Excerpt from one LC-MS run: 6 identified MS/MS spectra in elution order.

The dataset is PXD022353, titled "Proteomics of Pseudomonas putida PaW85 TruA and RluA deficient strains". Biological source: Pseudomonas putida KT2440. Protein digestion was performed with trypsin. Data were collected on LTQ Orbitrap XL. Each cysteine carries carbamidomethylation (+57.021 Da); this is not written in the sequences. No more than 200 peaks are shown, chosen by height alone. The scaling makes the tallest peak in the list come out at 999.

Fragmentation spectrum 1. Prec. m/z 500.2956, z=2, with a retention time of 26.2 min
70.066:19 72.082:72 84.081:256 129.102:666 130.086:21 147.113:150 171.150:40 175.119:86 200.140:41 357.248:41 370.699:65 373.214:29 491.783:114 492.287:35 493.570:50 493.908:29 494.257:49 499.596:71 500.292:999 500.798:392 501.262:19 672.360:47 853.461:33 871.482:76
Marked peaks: 147.113 -> y(1) +K; 357.248 -> y(3) +PL; 672.360 -> y(6) +GEE; 871.482 -> y(8) +AK; 200.140 -> b(2) +KA; 370.699 -> b(7)(2+); 853.461 -> b(8) +L; 129.102 -> y(1)-H2O; 130.086 -> y(1)-NH3; 491.783 -> prec-NH3(2+); 500.292 -> prec(2+); 70.066 -> immonium P; 84.081 -> immonium K-NH3; 492.287 -> prec-NH3(2+) iso1; 500.798 -> prec(2+) iso1
Peptide call: KAKGEEPLK, almost certain
Share of listed intensity explained: 87% | Protein match: Tail-specific protease prc (prc, Q88M55) | Taxon: Pseudomonas putida | Neutral mass: 998.577 Da

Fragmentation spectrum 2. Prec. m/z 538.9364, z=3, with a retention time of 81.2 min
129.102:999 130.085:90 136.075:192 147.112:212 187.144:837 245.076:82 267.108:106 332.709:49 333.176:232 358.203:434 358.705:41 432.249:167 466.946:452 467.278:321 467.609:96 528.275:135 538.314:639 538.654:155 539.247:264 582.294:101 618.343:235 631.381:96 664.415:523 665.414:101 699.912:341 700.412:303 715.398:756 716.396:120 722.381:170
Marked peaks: 147.112 -> y(1) +K; 333.176 -> y(3) +AD; 432.249 -> y(4) +V; 618.343 -> y(6) +SV; 715.398 -> y(7) +P; 358.203 -> y(7)(2+); 528.275 -> b(5); 129.102 -> y(1)-H2O; 130.085 -> y(1)-NH3; 582.294 -> b(6)-NH3; 358.705 -> y(7)(2+) iso1; 716.396 -> y(7) iso1
Peptide call: QITANAGDEPSVVADK, highly likely
Share of listed intensity explained: 43% | Protein match: Chaperonin GroEL (groEL, Q88N55) | Taxon: Pseudomonas putida | Neutral mass: 1613.787 Da

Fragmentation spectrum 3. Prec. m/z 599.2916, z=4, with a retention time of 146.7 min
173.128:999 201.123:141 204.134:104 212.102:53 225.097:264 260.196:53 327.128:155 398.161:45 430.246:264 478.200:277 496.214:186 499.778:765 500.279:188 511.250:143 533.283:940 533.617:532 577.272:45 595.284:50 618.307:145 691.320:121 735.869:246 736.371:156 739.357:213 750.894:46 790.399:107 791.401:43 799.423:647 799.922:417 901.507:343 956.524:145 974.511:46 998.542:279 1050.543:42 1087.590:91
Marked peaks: 204.134 -> y(2) +GK; 691.320 -> y(7); 790.399 -> y(8) +V; 1050.543 -> y(10) +FI; 735.869 -> y(13)(2+) +PWH; 225.097 -> b(2) +HS; 496.214 -> b(5) +PSS; 595.284 -> b(6) +V; 478.200 -> b(5)-H2O; 577.272 -> b(6)-H2O; 736.371 -> y(13)(2+) iso1; 791.401 -> y(8) iso1
Peptide call: HSPSSVNSQPWHFIVADTAEGK, highly likely
Share of listed intensity explained: 20% | Protein match: 6,7-dihydropteridine reductase (nfnB, Q88K59) | Taxon: Pseudomonas putida | Neutral mass: 2393.137 Da

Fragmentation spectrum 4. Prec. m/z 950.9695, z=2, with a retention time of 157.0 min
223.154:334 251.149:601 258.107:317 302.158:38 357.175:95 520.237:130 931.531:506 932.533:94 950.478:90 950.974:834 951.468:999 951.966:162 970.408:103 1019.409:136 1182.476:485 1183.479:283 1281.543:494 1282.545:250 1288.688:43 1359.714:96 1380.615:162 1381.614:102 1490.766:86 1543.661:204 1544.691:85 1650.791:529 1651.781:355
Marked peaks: 931.531 -> y(8); 1288.688 -> y(11) +EEV; 1359.714 -> y(12) +A; 1490.766 -> y(13) +M; 1650.791 -> y(14) +C; 251.149 -> b(2) +HL; 970.408 -> b(8); 223.154 -> a(2); 950.974 -> prec(2+); 932.533 -> y(8) iso1; 951.468 -> prec(2+) iso1; 951.966 -> prec(2+) iso2; 1651.781 -> y(14) iso1
Peptide call: HLCMAEEVPVQSFVVR, highly likely
Share of listed intensity explained: 62% | Protein match: Probable M18 family aminopeptidase 2 (apeB, Q88M44) | Taxon: Pseudomonas putida | Neutral mass: 1899.924 Da

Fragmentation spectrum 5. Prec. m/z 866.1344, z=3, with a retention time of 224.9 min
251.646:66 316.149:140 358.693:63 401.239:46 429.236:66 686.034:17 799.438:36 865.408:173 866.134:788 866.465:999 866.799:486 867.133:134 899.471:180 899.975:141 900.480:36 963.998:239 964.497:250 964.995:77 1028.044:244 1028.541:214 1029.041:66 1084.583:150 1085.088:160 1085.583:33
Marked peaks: 251.646 -> y(4)(2+); 358.693 -> y(6)(2+) +VD; 899.471 -> y(16)(2+); 963.998 -> y(17)(2+) +E; 1028.044 -> y(18)(2+) +K; 1084.583 -> y(19)(2+) +L; 316.149 -> b(3) +VTD; 429.236 -> b(4) +I; 401.239 -> a(4); 866.134 -> prec(3+); 866.465 -> prec(3+) iso1; 866.799 -> prec(3+) iso2; 867.133 -> prec(3+) iso3; 899.975 -> y(16)(2+) iso1; 900.480 -> y(16)(2+) iso2; 964.497 -> y(17)(2+) iso1; 964.995 -> y(17)(2+) iso2; 1028.541 -> y(18)(2+) iso1; 1029.041 -> y(18)(2+) iso2; 1085.088 -> y(19)(2+) iso1; 1085.583 -> y(19)(2+) iso2
Peptide call: VTDILKEGQEVEVLVLDVDNRGR, highly likely
Share of listed intensity explained: 95% | Protein match: Polyribonucleotide nucleotidyltransferase (pnp, Q88DW0) | Taxon: Pseudomonas putida | Neutral mass: 2595.381 Da

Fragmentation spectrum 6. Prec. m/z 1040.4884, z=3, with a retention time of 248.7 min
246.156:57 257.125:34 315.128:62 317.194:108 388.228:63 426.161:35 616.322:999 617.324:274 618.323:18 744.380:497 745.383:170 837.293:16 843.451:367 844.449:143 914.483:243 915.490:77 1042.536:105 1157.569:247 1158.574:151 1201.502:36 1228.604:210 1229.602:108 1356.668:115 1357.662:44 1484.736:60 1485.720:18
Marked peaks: 246.156 -> y(2) +AR; 317.194 -> y(3) +A; 388.228 -> y(4) +A; 616.322 -> y(6) +PM; 744.380 -> y(7) +Q; 843.451 -> y(8) +V; 914.483 -> y(9) +A; 1042.536 -> y(10) +Q; 1157.569 -> y(11) +D; 1228.604 -> y(12) +A; 1356.668 -> y(13) +Q; 1484.736 -> y(14) +Q; 426.161 -> b(3) +YFD; 1201.502 -> b(10); 837.293 -> b(7)-NH3; 257.125 -> int. QQ; 315.128 -> int. ANE; 617.324 -> y(6) iso1; 618.323 -> y(6) iso2; 745.383 -> y(7) iso1; 844.449 -> y(8) iso1; 915.490 -> y(9) iso1; 1158.574 -> y(11) iso1; 1229.602 -> y(12) iso1; 1357.662 -> y(13) iso1
Peptide call: YFDNANEFSLYSAIQQADQAVQPMAAAR, almost certain
Share of listed intensity explained: 100% | Protein match: Glycine--tRNA ligase beta subunit (glyS, Q88RR9) | Taxon: Pseudomonas putida | Neutral mass: 3118.443 Da